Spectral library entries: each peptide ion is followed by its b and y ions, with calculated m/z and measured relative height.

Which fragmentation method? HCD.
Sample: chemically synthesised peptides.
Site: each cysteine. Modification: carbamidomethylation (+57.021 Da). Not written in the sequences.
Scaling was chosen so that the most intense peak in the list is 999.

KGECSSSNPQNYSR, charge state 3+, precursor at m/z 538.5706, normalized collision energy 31
175.119	45	y1
186.124	7	b2
262.151	70	y2
315.166	10	b3
382.688	999	y6++
425.214	145	y3
439.709	13	y7++
474.198	46	b9++
475.197	42	b4
539.257	707	y4
562.229	81	b5
649.261	98	b6
667.316	270	y5
736.293	168	b7
764.369	461	y6
850.336	555	b8
878.411	7	y7
965.444	8	y8
1075.447	9	b10

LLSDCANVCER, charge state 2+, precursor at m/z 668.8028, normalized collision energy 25
175.119	56	y1
227.175	412	b2
304.162	49	y2
314.207	88	b3
429.234	51	b4
454.689	97	y7++
464.192	279	y3
512.203	28	y8++
555.719	209	y9++
563.261	113	y4
589.265	26	b5
612.261	147	y10++
660.302	181	b6
677.304	236	y5
748.341	216	y6
774.345	14	b7
873.413	37	b8
908.371	210	y7
1023.398	202	y8
1033.444	3	b9
1110.430	999	y9
1162.487	3	b10
1223.514	36	y10

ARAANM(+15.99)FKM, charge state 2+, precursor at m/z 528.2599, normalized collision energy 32
150.058	140	y1
228.146	90	b2
242.635	48	b5++
278.153	528	y2
316.153	452	b6++
370.220	89	b4
425.222	78	y3
453.734	50	b8++
484.263	755	b5
631.298	990	b6
778.366	999	b7
828.374	60	y7
906.461	56	b8

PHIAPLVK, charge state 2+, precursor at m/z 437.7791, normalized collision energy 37
147.113	542	y1
235.119	999	b2
246.181	246	y2
258.650	41	b5++
348.203	158	b3
359.265	45	y3
389.253	128	y7++
419.240	307	b4
456.318	386	y4
516.293	61	b5
527.355	233	y5
629.377	108	b6
640.439	122	y6

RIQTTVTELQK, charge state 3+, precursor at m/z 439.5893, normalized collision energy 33
147.113	968	y1
199.629	49	b3++
270.192	315	b2
275.171	728	y2
388.255	999	y3
398.251	410	b3
499.299	336	b4
517.298	215	y4
600.346	467	b5
618.346	709	y5
699.415	131	b6
717.414	270	y6

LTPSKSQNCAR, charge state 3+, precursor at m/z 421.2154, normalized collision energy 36
175.119	134	y1
215.139	120	b2
246.156	85	y2
406.187	144	y3
432.211	248	y7++
475.727	224	y8++
520.230	108	y4
648.288	89	y5
735.320	999	y6
863.415	293	y7
950.447	423	y8

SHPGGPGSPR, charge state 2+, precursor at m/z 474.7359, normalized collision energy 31
175.119	33	y1
225.098	604	b2
272.172	10	y2
285.653	5	y6++
322.151	7	b3
362.690	138	y8++
431.220	19	y9++
513.278	25	y5
570.299	34	y6
627.321	76	y7
724.374	999	y8

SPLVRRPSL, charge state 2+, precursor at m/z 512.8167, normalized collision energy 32
132.102	159	y1
185.092	999	b2
219.134	77	y2
298.176	728	b3
314.698	52	y5++
316.187	467	y3
355.227	975	b6++
364.232	166	y6++
397.245	139	b4
403.753	113	b7++
420.774	91	y7++
447.269	860	b8++
469.301	547	y8++
472.288	474	y4
553.346	231	b5
628.389	114	y5
709.447	227	b6
727.457	87	y6
840.541	91	y7